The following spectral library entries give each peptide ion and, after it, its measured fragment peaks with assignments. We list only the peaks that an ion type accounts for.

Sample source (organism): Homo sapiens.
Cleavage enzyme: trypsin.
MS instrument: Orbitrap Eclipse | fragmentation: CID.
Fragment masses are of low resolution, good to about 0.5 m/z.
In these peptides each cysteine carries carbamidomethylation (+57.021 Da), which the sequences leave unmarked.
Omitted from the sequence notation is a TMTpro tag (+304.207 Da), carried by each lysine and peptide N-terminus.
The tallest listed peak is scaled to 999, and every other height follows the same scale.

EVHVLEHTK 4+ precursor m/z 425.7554
```text
335.78		433 "b3^2+"
383.92		291 "b7^3+ or y7-H2O^3+"
417.15		999 "b8^3+ or y8-H2O^3+"
434.26		321 "b1"
435.24		43 "b1 isotope"
451.34		139 "y1"
452.37		23 "y1 isotope"
457.35		167 "y5-H2O^2+"
466.42		104 "y5^2+"
506.69		414 "b6^2+"
515.92		351 "y6^2+"
533.34		163 "b2"
552.39		77 "y2"
553.32		17 "y2 isotope"
575.01		135 "b7^2+"
584.45		30 "y7^2+"
```
Confidence: 99%

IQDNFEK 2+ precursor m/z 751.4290
```text
390.36		119 "a1"
418.27		468 "b1"
451.30		423 "y1"
546.35		203 "b2"
580.33		169 "y2"
661.39		999 "b3"
662.35		110 "b3 isotope"
727.57		210 "y3"
742.58		733 "precursor-H2O^2+"
775.41		142 "b4"
824.37		65 "y4-NH3"
841.45		850 "y4"
842.45		169 "y4 isotope"
922.48		239 "b5"
923.50		66 "b5 isotope"
956.55		235 "y5"
957.48		81 "y5 isotope"
1034.51		377 "b6-NH3"
1035.51		79 "b6-NH3 isotope"
1051.55		396 "b6"
1052.53		88 "b6 isotope"
1067.48		203 "y6-NH3"
1068.42		108 "y6-NH3 isotope"
1084.51		671 "y6"
1085.58		140 "y6 isotope"
```
Confidence: 99%

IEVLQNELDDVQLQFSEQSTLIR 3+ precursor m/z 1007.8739
```text
288.24		56 "y2"
401.29		77 "y3"
418.29		50 "b1"
502.34		129 "y4"
589.37		187 "y5"
622.51		93 "b8^2+"
646.42		134 "b3"
647.39		49 "b3 isotope"
716.37		53 "y12-H2O^2+"
717.39		164 "y6"
718.48		65 "y6 isotope"
725.69		82 "y12^2+"
737.62		194 "b10^2+"
759.52		109 "b4"
760.52		51 "b4 isotope"
787.13		271 "b11^2+"
846.46		121 "y7"
847.41		70 "y7 isotope"
887.57		118 "b5"
907.77		651 "b13^2+"
933.51		264 "y8"
934.54		202 "y8 isotope"
1044.97		179 "b15^2+"
1080.59		263 "y9"
1081.57		181 "y9 isotope"
1130.68		79 "b7"
1208.64		197 "y10"
1209.60		170 "y10 isotope"
1243.73		79 "b8"
1244.72		67 "b8 isotope"
1293.84		160 "y22-H2O^2+"
1302.81		203 "y22^2+"
1321.67		118 "y11"
1322.73		118 "y11 isotope"
1359.11		999 "b21-H2O^2+"
1449.75		74 "y12"
1473.77		77 "b10"
1474.80		61 "b10 isotope"
1572.83		186 "b11"
1700.89		75 "b12"
1701.93		96 "b12 isotope"
1813.98		83 "b13"
1814.98		98 "b13 isotope"
1942.01		54 "b14"
1943.02		78 "b14 isotope"
```
Confidence: 99%

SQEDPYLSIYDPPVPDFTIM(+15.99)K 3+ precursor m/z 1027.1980
```text
451.31		87 "y1"
586.46		92 "y7^2+"
598.39		31 "y2"
733.15		999 "y10^2+"
746.34		31 "b4-H2O"
764.33		52 "b4"
790.63		132 "y11^2+"
872.25		118 "y12^2+"
928.56		30 "y13^2+"
954.70		144 "b14^2+"
1137.50		76 "b7"
1138.46		51 "b7 isotope"
1158.66		40 "y17^2+"
1171.67		194 "y7"
1172.65		180 "y7 isotope"
1206.55		37 "b8-H2O"
1207.71		34 "b8-H2O isotope"
1241.62		42 "b19^2+"
1464.75		60 "y10"
1500.75		40 "b10"
1615.75		206 "b11"
```
Confidence: 99%